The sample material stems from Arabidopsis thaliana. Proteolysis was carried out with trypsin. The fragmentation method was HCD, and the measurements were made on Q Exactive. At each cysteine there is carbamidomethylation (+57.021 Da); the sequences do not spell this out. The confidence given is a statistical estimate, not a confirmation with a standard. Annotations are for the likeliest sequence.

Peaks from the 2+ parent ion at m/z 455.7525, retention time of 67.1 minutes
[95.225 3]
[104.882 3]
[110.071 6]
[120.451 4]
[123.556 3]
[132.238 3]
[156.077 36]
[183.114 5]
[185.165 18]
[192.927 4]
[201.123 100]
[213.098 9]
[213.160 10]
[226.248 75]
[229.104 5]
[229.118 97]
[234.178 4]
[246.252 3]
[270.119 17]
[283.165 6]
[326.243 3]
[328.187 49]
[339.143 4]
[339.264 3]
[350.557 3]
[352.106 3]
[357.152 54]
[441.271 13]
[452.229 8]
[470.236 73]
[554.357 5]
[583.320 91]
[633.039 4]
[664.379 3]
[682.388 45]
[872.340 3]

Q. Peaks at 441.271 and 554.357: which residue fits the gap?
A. The residue mass of leucine or isoleucine (L/I) is 113.084, which matches the gap of 113.086.

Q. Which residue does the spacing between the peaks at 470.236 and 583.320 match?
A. Gap of 113.084 observed, consistent with residue mass 113.084 for leucine or isoleucine (L/I).

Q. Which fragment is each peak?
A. [(156.077, "y1"), (213.098, "y2"), (270.119, "y3"), (357.152, "y4"), (470.236, "y5"), (583.320, "y6"), (682.388, "y7"), (229.118, "b2"), (328.187, "b3"), (441.271, "b4"), (554.357, "b5"), (339.143, "y4-H2O"), (452.229, "y5-H2O"), (664.379, "y7-H2O"), (201.123, "a2"), (185.165, "LV-CO internal"), (213.160, "LV internal"), (326.243, "LVI internal"), (110.071, "imm(H)")]

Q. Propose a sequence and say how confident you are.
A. DLVILSGGH
P(correct): 99%

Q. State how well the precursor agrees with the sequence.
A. The error is -1.7 ppm, given a calculated m/z of 455.7533.

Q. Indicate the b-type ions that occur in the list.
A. b2, b3, b4 and b5.

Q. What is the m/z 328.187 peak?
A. The peak at m/z 328.187 is the ion b3, which here means the first 3 residues (DLV), charge 1+.

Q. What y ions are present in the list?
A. y1, y2, y3, y4, y5, y6 and y7.